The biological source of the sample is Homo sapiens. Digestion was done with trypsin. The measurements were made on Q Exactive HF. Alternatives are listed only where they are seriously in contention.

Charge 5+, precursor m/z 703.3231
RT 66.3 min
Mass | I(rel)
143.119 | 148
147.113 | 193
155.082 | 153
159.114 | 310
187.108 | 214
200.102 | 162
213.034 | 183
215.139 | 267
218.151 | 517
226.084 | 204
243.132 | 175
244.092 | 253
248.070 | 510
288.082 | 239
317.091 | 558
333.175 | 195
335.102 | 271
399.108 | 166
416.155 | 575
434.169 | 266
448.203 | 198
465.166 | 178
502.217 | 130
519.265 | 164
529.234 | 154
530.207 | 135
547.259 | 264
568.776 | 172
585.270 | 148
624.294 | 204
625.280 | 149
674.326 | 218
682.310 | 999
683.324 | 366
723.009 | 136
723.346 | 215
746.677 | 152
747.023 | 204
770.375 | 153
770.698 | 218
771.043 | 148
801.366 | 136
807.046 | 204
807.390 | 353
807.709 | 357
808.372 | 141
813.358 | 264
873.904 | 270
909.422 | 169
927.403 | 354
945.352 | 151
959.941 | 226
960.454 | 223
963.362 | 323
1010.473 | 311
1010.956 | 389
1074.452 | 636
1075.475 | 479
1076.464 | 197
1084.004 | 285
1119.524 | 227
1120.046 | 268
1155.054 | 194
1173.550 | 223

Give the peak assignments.
y1 +K (147.113); y2 +A (218.151); y3 +D (333.175); y4 +D (448.203); y5 +H (585.270); y6 +P (682.310); y7 +M (813.358); y8 +N (927.403); y9 +F (1074.452); y10 +V (1173.550); y15++ (873.904); y16++ +A (909.422); y17++ +T (959.941); y18++ +T (1010.473); y19++ +F (1084.004); y19+++ (723.009); y20++ +A (1119.524); y20+++ (746.677); y21++ +A (1155.054); y21+++ (770.375); b2 +SC[Carbamidomethyl] (248.070); b3 +S (335.102); b4 +V (434.169); b5 +I (547.259); b9 (963.362); b10 +L (1076.464); y19-NH3++ (1075.475); b3-H2O (317.091); b4-H2O (416.155); b5-H2O (529.234); b9-H2O (945.352); int(SV-CO) (159.114); int(SV) (187.108); int(QA) (200.102); int(IE-CO) (215.139); int(IE) (243.132); int(DDG) (288.082); y19+++ isotope (723.346)

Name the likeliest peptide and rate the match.
SC[Carbamidomethyl]SVIEDDGLQAAFTTAHELGHVFNMPHDDAK 0.99

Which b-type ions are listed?
b2, b3, b4, b5, b9 and b10.

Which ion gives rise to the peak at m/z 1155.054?
The ion at m/z 1155.054 is y21++, corresponding to the last 21 residues (AAFTTAHELGHVFNMPHDDAK), charge 2+.

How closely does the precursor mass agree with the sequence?
+0.5 ppm, based on a calculated m/z of 703.3227.

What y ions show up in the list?
y1, y2, y3, y4, y5, y6, y7, y8, y9, y10, y15, y16, y17, y18, y19, y20 and y21.